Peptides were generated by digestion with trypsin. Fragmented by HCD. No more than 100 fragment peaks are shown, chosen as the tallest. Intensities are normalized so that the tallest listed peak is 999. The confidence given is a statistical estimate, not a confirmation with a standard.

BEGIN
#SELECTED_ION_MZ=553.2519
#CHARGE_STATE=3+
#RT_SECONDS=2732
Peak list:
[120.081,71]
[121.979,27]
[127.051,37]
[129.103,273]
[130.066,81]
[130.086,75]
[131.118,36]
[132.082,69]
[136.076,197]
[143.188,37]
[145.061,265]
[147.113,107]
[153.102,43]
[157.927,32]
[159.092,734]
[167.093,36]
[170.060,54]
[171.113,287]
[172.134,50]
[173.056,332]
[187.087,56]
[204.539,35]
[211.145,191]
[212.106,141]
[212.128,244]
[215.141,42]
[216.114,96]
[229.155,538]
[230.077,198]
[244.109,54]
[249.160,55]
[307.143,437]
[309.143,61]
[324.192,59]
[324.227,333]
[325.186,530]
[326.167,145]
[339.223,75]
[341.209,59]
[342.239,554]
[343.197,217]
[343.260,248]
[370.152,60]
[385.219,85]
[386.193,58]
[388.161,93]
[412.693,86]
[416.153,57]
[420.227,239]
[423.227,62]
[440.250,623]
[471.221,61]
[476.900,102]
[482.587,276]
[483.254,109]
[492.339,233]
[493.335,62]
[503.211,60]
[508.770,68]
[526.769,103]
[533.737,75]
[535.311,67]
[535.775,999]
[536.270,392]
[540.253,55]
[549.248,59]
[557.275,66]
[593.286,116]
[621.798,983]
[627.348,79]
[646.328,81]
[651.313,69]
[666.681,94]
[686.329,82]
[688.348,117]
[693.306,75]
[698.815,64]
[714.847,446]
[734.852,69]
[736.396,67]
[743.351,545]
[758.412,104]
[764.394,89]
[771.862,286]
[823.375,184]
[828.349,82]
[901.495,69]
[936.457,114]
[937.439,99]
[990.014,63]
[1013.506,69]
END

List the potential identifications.
N[+0.9840]GGWGDIRDHELC[+57.0215]K
Conf.: confident

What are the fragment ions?
129.103  y1-18
130.086  y1-17
145.061  a2
147.113  y1
159.092  imm. W
173.056  b2
230.077  b3
307.143  y2
385.219  internal DIR
388.161  a4
416.153  b4
420.227  y3
526.769  y8-18^2
535.775  y8^2
593.286  y9^2
621.798  y10^2
686.329  y5
714.847  y11^2
743.351  y12^2
771.862  y13^2